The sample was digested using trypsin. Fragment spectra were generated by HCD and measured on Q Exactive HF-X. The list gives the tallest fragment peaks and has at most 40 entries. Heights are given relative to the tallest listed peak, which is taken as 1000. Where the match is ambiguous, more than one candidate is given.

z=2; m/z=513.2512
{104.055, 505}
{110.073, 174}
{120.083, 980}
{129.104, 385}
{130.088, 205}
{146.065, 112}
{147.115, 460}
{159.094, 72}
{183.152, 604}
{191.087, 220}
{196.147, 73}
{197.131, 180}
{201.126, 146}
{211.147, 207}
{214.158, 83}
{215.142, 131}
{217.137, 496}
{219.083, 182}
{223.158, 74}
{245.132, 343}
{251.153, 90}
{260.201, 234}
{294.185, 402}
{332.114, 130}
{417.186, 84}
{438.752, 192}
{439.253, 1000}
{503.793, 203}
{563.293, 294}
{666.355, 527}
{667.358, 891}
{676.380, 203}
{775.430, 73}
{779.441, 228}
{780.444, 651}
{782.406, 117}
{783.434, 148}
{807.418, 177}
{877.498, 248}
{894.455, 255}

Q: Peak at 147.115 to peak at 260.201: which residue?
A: The step is 113.086; leucine or isoleucine (L/I) has residue mass 113.084 and matches it.

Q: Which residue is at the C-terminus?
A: Lysine, symbol K.

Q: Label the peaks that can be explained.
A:
- y1 +K, 147.115
- y2 +L, 260.201
- y5 +GMD, 563.293
- y6 +I, 676.380
- y7 +M, 807.418
- y8 +S, 894.455
- b2 +MS, 219.083
- y1-H2O, 129.104
- y1-NH3, 130.088
- b3-H2O, 332.114
- a2, 191.087
- internal IGMD, 417.186
- imm M, 104.055

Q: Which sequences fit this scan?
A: MSMIGMDLK (0.99)

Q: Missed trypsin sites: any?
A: No.

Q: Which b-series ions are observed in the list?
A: b2.